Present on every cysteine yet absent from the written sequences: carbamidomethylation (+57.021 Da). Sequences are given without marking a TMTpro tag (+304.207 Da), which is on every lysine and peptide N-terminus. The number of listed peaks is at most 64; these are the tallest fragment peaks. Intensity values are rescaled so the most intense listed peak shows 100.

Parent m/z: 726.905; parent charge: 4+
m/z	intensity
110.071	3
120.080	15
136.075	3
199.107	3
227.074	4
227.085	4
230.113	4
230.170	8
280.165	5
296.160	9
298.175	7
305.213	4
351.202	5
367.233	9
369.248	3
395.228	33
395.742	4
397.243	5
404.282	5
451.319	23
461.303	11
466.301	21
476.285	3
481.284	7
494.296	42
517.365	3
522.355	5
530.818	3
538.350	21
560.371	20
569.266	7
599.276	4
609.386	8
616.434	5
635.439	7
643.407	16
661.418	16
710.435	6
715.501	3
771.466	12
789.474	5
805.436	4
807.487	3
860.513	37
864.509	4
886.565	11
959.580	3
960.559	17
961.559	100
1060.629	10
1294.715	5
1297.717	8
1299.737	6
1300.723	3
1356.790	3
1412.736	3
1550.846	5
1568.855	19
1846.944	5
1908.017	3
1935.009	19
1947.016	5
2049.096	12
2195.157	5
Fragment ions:
y1	451.319
y2	538.350
y3	609.386
y4	710.435
y11	1568.855
y13	1846.944
b2	461.303
b3	560.371
b4	661.418
b5	789.474
b6	860.513
b7	959.580
b15	1935.009
b17	2195.157
y11-H2O	1550.846
b4-H2O	643.407
b5-H2O	771.466
PTRDE internal	599.276
F immonium	120.080
Y immonium	136.075
intact tag	305.213
Likeliest peptide: GVVTQAVVYDPTRDELFTASK (0.98)
Chemical formula: C118[13C]14H212N28[15N]4O40; Calculated mass: 2903.5890 Da; Bonds covered: 13 of 20; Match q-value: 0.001; Observed mass: 2903.591 Da; Residues whose order the peaks leave open: G1-V2, Y9-D10, P11-E15, L16-F17

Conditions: Digestion was done with trypsin. The instrument used was Orbitrap Exploris 480. Peaks come from MaxQuant's processed lists, in which most multiply charged fragments are given as 1+.